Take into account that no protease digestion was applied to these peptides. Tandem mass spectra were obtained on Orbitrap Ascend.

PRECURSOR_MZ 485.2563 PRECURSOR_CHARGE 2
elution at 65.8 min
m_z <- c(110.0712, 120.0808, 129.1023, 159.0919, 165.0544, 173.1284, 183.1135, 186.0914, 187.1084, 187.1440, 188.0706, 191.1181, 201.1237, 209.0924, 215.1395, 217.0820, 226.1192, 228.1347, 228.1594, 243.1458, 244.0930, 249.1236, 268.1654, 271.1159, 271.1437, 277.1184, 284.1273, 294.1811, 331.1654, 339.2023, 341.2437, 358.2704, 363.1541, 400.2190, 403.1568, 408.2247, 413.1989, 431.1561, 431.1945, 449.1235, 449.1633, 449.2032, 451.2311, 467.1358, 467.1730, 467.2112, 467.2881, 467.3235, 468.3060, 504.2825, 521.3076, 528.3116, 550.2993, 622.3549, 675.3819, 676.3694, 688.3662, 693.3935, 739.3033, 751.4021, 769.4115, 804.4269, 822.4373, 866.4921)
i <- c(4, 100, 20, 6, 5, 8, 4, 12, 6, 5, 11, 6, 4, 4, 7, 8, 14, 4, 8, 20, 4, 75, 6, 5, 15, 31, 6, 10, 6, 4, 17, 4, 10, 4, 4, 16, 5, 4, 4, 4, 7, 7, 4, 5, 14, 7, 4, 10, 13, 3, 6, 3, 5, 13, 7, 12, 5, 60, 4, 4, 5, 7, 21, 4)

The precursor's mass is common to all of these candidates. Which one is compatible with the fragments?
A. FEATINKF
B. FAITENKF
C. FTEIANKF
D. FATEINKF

Which one? A, FEATINKF. Looking at matched b and y ions, we get 9 for A, 5 for B, 5 for C and 7 for D.

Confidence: confident
Assignments:
ion	m/z
immonium F	120.0808
internal-TI-CO	187.1440
internal-TI	215.1395
internal-IN	228.1347
internal-NK	243.1458
a2	249.1236
b2	277.1184
y2	294.1811
internal-ATIN	400.2190
y3	408.2247
b4-H2O	431.1945
b4	449.2032
y4-NH3	504.2825
y4	521.3076
y5	622.3549
y6-H2O	675.3819
y6-NH3	676.3694
y6	693.3935
b7	804.4269
y7	822.4373